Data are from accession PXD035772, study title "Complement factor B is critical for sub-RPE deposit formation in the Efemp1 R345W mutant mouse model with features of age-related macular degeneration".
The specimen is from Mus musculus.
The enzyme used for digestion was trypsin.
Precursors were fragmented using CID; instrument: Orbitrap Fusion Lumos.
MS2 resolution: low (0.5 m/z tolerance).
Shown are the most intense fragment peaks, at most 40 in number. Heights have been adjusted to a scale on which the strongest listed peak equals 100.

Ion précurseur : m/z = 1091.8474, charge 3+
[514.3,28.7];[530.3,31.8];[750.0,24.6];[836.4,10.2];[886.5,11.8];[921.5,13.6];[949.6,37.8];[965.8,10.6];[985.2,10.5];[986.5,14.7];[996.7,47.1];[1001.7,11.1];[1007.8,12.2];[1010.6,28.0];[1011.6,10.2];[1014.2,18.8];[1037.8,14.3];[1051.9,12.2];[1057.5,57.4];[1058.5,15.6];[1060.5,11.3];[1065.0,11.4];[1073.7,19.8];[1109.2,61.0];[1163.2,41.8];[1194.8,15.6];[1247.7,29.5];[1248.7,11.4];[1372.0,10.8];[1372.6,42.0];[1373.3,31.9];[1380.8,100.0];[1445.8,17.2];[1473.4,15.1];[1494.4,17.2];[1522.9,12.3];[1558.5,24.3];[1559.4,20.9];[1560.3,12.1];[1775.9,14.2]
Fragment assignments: y5 = 514.3 | y9 = 886.5 | y11 = 1057.5 | y15++ = 750.0 | y21++ = 1014.2 | y24++ = 1163.2 | y30++ = 1445.8 | y31++ = 1494.4 | y31+++ = 996.7 | b7 = 836.4 | b8 = 949.6 | b11 = 1247.7 | b17 = 1775.9 | b20++ = 1051.9 | b21++ = 1109.2 | b23++ = 1194.8 | b27++ = 1380.8 | b29++ = 1473.4 | y11 isotope = 1058.5 | b11 isotope = 1248.7
Proposed peptide: [TMT6plex]-GPP[Oxidation]GPQGLP[Oxidation]GQP[Oxidation]GTAGEP[Oxidation]GRDGNP[Oxidation]GSDGQPGR - unlikely, 20%; [TMT6plex]-GPP[Oxidation]GPQGLP[Oxidation]GQP[Oxidation]GTAGEP[Oxidation]GRDGNPGSDGQP[Oxidation]GR - unlikely, 15%
The peaks do not settle the modification site.
Observed mass: 3272.520 Da